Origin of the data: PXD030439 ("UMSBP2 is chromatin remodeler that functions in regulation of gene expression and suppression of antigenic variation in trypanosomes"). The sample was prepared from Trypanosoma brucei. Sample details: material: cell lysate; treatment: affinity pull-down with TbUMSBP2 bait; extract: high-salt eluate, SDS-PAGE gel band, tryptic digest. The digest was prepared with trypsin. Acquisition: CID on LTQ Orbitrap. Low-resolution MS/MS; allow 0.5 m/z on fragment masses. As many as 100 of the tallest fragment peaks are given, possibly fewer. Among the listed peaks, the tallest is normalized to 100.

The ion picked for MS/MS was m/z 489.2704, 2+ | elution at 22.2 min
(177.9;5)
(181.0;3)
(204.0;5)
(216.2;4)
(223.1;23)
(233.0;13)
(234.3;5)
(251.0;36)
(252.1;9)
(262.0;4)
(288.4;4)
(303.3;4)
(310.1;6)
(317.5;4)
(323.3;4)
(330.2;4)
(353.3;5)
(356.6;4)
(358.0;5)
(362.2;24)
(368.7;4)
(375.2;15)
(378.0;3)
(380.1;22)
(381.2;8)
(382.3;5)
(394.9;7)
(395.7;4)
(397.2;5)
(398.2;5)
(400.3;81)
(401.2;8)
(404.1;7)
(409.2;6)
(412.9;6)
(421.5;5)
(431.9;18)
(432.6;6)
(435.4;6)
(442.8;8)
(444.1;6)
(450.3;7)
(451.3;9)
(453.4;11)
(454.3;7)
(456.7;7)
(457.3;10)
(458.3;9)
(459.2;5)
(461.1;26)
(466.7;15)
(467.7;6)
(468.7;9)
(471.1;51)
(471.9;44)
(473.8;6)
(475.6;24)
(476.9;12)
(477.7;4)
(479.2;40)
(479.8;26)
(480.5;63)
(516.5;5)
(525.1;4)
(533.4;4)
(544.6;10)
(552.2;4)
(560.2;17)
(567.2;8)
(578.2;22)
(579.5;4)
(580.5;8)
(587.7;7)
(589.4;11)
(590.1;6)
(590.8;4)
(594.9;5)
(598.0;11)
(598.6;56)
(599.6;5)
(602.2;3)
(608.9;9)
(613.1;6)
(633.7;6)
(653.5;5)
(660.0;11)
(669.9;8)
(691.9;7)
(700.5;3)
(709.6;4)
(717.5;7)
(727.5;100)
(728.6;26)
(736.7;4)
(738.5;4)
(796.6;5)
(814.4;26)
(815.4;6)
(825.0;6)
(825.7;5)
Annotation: y2 at 204.0; y4 at 400.3; y6 at 598.6; y7 at 727.5; y8 at 814.4; b2 at 251.0; b3 at 380.1; b4 at 479.2; b5 at 578.2; b2-H2O at 233.0; b3-H2O at 362.2; b4-H2O at 461.1; b5-H2O at 560.2; a2 at 223.1; parent-H2O 2+ at 480.5; b3 M+1 at 381.2; y4 M+1 at 401.2; y6 M+1 at 599.6; y7 M+1 at 728.6; y8 M+1 at 815.4
Putative peptide: YSEVVPVGK
Confidence: very strong, 99%
Chemical formula: C45H72N10O14 | Theoretical neutral mass: 976.5229 Da | Source protein: Translation initiation factor beta propellor-like domain-containing protein (Tb05.6E7.90, Q57UC1) | Organism: Trypanosoma brucei